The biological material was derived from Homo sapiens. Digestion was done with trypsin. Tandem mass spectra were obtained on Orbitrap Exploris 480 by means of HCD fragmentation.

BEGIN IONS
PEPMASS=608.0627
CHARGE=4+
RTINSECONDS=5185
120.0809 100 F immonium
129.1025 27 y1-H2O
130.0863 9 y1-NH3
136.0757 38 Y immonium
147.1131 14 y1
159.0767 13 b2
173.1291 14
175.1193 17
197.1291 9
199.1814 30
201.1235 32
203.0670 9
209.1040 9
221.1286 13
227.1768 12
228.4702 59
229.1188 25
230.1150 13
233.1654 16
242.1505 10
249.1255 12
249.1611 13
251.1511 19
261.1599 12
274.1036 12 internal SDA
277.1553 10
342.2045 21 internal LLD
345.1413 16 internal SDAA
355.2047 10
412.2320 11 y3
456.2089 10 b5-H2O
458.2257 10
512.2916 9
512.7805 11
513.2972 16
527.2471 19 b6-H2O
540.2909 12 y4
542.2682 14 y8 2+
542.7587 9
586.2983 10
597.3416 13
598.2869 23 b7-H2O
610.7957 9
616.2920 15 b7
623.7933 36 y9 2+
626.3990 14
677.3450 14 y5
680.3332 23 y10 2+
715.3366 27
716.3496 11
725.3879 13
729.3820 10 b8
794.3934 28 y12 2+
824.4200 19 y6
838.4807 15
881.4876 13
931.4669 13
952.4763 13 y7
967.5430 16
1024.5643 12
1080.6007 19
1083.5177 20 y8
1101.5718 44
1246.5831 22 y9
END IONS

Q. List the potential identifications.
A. {"ASISDAALLDIIYMQFHQHQK": "99%"}